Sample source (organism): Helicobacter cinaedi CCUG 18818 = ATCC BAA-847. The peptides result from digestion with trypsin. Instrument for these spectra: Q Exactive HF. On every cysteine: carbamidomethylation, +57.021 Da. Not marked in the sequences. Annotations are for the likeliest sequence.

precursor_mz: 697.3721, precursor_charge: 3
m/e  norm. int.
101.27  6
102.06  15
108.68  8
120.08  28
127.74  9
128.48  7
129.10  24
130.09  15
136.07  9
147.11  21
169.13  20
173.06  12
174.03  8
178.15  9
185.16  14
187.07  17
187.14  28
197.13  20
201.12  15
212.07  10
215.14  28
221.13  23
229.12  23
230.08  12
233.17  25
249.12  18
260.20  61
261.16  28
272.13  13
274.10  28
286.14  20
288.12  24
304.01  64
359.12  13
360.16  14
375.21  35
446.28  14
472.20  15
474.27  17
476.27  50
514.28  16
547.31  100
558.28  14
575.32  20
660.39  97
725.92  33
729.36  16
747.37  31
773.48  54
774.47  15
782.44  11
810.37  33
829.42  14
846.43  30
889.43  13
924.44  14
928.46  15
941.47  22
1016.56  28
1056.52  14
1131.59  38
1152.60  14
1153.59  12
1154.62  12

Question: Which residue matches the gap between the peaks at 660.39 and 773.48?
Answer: The spacing comes out at 113.09. That corresponds to leucine or isoleucine (L/I), residue mass 113.08.

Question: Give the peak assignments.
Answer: 547.31 [y5], 660.39 [y6], 260.20 [y2], 773.48 [y7], 476.27 [y4], 1131.59 [b11], 375.21 [b3], 747.37 [b7], 846.43 [b8], 274.10 [internal TGD], 120.08 [immonium F], 261.16 [b2], 1016.56 [y10], 233.17 [a2], 129.10 [y1-H2O], 288.12 [internal ATD], 229.12 [internal ID], 147.11 [y1], 575.32 [b5], 286.14 [internal IDG], 474.27 [b4], 187.07 [internal GE], 729.36 [b7-H2O], 102.06 [immonium E], 130.09 [y1-NH3], 201.12 [internal VT], 829.42 [b8-NH3], 446.28 [a4], 359.12 [internal DGGE], 272.13 [internal GDV], 173.06 [internal GD], 230.08 [internal DGG]

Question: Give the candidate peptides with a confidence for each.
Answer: IFNVTGDVIDGGELLATDLK [secure]

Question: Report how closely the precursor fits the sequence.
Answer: A theoretical m/z of 697.3720 puts the error at +0.1 ppm.

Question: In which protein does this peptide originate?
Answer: ATP synthase subunit beta (atpD, A0AAI8QH18), residues 90 to 109.

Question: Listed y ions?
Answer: y1, y2, y4, y5, y6, y7 and y10.